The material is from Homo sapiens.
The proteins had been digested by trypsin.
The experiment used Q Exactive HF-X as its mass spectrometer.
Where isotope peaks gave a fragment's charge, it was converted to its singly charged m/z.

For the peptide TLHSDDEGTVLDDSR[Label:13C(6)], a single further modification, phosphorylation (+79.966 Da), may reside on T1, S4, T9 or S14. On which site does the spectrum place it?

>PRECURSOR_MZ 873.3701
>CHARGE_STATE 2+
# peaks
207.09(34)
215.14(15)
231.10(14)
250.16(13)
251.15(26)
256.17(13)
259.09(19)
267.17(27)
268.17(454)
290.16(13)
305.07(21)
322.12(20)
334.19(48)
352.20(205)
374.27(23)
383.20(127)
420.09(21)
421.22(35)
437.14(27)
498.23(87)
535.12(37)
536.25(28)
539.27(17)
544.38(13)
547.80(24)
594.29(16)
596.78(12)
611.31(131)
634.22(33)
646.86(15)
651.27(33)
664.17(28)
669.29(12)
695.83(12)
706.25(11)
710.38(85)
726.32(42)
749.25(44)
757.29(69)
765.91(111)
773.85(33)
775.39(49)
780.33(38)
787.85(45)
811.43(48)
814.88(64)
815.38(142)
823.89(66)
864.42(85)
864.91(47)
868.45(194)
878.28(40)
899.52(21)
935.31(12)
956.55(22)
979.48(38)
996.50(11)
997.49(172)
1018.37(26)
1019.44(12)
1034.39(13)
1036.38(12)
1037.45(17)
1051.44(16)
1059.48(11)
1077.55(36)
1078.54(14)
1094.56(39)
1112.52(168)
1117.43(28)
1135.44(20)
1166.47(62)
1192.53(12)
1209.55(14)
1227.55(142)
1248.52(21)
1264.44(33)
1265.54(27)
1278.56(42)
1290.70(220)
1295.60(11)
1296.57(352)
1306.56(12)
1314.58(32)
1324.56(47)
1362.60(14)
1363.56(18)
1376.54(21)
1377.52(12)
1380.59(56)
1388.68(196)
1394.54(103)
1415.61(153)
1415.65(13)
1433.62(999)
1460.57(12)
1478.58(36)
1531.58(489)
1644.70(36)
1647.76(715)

TLHS[Phospho]DDEGTVLDDSR[Label:13C(6)], modified at S4. Looking at b3 at 352.20, y12 at 1394.54 and y13 at 1531.58, the match is with S4, not with T1. Modification at S4 explains y8 at 868.45, y9 at 997.49 and y10 at 1112.52; modification at T9 does not. Ion evidence (y2 at 268.17, y8 at 868.45 and y9 at 997.49) fits S4, not S14.

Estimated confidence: 99%
Assignments:
  1433.62 y13-H3PO4
  1531.58 y13
  268.17 y2
  1296.57 y12-H3PO4
  352.20 b3
  868.45 y8
  997.49 y9
  1112.52 y10
  1227.55 y11
  611.31 y5
  383.20 y3
  1394.54 y12
  498.23 y4
  710.38 y6
  757.29 y13-H2O²⁺
  1380.59 b13-H3PO4
  334.19 b3-H2O
  811.43 y7
  749.25 b6
  878.28 b7
  979.48 y9-H2O
  780.33 b7-H3PO4
  535.12 int. HS[Phospho]DD
  1644.70 y14
  1478.58 b13
  421.22 b4-H3PO4
  773.85 y14-H3PO4²⁺
  634.22 b5
  651.27 b6-H3PO4
  536.25 b5-H3PO4
  1117.43 b10-H2O
  251.15 y2-NH3
  1018.37 b9-H2O
  1248.52 b11
  1376.54 y12-H2O
  420.09 int. HS[Phospho]D
  305.07 int. HS[Phospho]
  1135.44 b10
  1037.45 b10-H3PO4
  594.29 y5-NH3
  215.14 b2
  1209.55 y11-H2O
  250.16 y2-H2O
  1460.57 b13-H2O
  1036.38 b9
  1377.52 y12-NH3
  935.31 b8